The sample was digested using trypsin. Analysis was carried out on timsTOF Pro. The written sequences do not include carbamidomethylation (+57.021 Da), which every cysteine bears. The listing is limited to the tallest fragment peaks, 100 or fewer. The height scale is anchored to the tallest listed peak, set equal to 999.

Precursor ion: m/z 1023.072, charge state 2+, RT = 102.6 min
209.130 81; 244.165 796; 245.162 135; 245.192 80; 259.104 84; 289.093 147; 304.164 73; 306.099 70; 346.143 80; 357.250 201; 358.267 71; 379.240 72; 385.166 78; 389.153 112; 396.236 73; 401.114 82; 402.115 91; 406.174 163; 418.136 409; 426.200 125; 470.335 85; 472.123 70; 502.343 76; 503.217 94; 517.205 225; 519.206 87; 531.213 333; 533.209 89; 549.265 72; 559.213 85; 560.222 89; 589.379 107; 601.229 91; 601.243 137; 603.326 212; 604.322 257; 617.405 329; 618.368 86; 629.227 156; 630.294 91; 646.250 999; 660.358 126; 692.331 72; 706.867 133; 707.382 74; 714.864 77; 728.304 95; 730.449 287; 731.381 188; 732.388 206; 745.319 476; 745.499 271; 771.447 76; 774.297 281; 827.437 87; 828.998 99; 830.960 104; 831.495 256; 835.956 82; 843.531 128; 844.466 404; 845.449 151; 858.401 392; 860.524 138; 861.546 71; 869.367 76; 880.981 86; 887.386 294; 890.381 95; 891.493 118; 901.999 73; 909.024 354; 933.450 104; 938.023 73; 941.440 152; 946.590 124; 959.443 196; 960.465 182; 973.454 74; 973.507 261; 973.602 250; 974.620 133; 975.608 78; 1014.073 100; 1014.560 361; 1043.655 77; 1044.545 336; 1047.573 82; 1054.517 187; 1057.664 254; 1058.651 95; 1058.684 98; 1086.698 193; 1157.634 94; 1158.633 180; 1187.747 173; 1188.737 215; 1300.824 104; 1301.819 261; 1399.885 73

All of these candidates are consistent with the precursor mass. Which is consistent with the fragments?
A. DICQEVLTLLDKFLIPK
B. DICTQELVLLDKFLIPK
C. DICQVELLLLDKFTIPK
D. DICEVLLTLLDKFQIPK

Selected: A, DICQEVLTLLDKFLIPK. b and y ion matches: 20 for A, 13 for B, 10 for C and 6 for D.

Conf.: secure
Peak assignments:
244.165	y2
357.250	y3
389.153	b3
418.136	int CQE
470.335	y4
502.343	int KFLI
517.205	b4
617.405	y5
629.227	b5-NH3
646.250	b5
714.864	b12²⁺
728.304	b6-NH3
745.319	b6
745.499	y6
828.998	y14²⁺
835.956	b14-H2O²⁺
858.401	b7
860.524	y7
909.024	y15²⁺
941.440	b8-H2O
959.443	b8
973.602	y8
1014.073	p-H2O²⁺
1014.560	p-NH3²⁺
1054.517	b9-H2O
1086.698	y9
1187.747	y10
1300.824	y11
1399.885	y12